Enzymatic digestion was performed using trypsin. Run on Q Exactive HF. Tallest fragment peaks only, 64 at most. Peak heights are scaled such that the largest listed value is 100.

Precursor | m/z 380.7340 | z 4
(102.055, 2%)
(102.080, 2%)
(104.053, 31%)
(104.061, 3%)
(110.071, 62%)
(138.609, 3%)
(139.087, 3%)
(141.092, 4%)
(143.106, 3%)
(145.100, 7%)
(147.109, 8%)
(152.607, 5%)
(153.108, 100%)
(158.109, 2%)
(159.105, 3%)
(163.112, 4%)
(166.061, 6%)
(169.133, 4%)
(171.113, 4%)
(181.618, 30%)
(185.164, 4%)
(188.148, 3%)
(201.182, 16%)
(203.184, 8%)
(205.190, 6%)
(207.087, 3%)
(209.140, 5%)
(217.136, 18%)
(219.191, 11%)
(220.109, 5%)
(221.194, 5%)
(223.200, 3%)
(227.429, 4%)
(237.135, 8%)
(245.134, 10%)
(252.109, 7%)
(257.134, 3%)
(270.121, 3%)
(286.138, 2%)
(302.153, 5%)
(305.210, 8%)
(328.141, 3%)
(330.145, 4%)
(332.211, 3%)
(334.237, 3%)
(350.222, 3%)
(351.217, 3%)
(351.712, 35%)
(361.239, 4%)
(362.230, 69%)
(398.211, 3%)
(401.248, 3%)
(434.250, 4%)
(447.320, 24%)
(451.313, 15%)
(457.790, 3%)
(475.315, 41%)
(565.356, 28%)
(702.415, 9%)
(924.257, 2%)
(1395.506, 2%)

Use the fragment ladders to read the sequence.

Precursor at m/z 380.7340 and 4+, hence neutral mass 1518.907 Da.

Stepping through the y ions from the C-terminus, beginning from water plus a proton (19.018):
y1 451.313: +432.295 = K(+304.21)
y2 565.356: +114.043 = N
y3 702.415: +137.059 = H
From the final y ion to the full peptide (MH+): 817.50 = a gap, left open

b ladder from the N-terminus, baseline proton = 1.007:
b1 362.230: +361.223 = G with the terminal +304.21
b2 475.315: +113.085 = L/I

From b 475.315, y 702.415 and the neutral mass: 343.19 = a gap, left open

Putting the steps together: [iTRAQ8plex]-GL(343.19 Da)HNK[iTRAQ8plex]. This is not a full sequence. L is written for L/I.

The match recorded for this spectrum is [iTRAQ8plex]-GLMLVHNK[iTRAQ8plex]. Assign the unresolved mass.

- MLV: calculated 343.193, observed 343.19
Whole peptide: calculated 1518.917 Da, measured 1518.907.

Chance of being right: 0.99
Ion assignments: immonium M = 104.053 | immonium H = 110.071 | internal VH-CO = 209.140 | internal VH = 237.135 | internal HN = 252.109 | whole tag = 305.210 | a1 = 334.237 | y3(2+) = 351.712 | b1 = 362.230 | y4(2+) = 401.248 | a2 = 447.320 | y1 = 451.313 | y5(2+) = 457.790 | b2 = 475.315 | y2 = 565.356 | y3 = 702.415